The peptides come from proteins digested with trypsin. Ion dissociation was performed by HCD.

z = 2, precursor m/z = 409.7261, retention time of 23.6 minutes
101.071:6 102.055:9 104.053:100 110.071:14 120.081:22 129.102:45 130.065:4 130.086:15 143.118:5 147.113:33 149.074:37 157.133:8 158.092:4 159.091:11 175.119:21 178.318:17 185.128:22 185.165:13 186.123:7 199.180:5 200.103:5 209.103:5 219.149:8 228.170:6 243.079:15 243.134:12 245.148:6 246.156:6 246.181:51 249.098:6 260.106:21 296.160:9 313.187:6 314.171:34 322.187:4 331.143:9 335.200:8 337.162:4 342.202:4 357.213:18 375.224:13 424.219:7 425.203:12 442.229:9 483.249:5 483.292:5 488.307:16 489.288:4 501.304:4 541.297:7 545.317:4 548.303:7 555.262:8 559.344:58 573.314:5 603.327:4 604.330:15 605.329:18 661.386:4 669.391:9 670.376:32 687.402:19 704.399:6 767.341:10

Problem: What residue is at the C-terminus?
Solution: Lysine, symbol K.

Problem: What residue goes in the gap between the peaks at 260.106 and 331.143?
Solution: The peaks are 71.037 apart, matching alanine (A) with residue mass 71.037.

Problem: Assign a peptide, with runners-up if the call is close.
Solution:
1. MQALEVK 0.99

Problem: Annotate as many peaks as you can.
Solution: 147.113: y1 | 246.181: y2 | 375.224: y3 | 488.307: y4 | 559.344: y5 | 687.402: y6 | 260.106: b2 | 331.143: b3 | 129.102: y1-18 | 130.086: y1-17 | 228.170: y2-18 | 357.213: y3-18 | 669.391: y6-18 | 670.376: y6-17 | 335.200: y6-18^2 | 243.079: b2-17 | 555.262: b5-18 | 157.133: AL-28 internal | 185.128: AL internal | 200.103: QA internal | 243.134: LE internal | 296.160: ALE-18 internal | 313.187: QAL internal | 314.171: ALE internal | 342.202: LEV internal | 442.229: QALE internal | 101.071: immonium Q | 102.055: immonium E | 104.053: immonium M

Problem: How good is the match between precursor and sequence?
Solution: Calculation gives m/z 409.7257, hence an error of +1.1 ppm.

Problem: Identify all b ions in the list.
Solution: b2 and b3.

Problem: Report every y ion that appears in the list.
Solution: y1, y2, y3, y4, y5 and y6.

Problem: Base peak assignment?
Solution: Ion immonium M is the peak at m/z 104.053: the immonium ion of methionine.